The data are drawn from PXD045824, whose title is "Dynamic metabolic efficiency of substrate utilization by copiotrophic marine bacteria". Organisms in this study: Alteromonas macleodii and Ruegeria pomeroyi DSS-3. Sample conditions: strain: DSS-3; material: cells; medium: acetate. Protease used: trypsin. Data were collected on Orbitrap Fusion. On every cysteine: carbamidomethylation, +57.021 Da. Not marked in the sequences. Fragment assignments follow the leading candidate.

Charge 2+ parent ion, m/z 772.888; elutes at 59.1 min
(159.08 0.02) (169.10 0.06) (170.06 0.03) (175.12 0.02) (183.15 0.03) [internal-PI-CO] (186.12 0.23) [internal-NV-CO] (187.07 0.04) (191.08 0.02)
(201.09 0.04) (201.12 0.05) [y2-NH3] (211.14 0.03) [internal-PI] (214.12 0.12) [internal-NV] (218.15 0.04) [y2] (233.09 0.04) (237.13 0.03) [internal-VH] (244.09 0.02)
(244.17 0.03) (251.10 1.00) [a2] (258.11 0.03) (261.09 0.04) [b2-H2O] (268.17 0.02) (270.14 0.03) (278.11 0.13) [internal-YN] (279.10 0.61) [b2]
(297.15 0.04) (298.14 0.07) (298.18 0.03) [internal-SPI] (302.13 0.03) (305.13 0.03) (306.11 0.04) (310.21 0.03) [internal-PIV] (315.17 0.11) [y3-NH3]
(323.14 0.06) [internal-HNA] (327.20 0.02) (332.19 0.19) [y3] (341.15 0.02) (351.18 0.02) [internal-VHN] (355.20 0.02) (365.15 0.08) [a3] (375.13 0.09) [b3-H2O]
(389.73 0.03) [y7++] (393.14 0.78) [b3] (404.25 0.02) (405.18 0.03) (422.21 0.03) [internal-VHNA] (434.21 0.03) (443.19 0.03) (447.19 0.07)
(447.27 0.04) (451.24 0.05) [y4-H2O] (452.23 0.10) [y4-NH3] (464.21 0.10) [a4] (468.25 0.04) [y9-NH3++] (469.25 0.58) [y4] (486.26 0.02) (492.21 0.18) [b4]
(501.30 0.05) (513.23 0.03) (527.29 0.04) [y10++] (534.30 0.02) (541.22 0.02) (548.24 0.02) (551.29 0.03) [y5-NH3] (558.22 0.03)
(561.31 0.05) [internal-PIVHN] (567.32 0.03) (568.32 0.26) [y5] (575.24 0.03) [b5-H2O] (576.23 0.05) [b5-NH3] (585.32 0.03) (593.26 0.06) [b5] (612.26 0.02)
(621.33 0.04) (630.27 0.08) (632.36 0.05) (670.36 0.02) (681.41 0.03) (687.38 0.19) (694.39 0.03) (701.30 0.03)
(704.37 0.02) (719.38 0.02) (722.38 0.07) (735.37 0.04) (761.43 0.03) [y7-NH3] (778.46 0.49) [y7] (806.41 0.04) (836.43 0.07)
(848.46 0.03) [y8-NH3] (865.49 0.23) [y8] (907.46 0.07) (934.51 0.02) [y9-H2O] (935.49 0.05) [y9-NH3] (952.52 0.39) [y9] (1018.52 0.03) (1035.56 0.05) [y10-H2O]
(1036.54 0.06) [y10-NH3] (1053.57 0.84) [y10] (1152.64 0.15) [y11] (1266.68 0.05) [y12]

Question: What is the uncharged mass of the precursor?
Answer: Using (m/z − 1.00728) × 2, the mass is 1543.761 Da.

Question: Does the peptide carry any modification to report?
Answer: No modification to report.

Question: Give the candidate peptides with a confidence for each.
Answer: DYNVTSSPIVHNAK
Certainty: high

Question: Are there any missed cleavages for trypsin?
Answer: Zero missed sites.

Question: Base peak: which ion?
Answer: m/z 251.10 is a2: the first 2 residues (DY), charge 1+, minus CO.

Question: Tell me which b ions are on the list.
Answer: b2, b3, b4 and b5.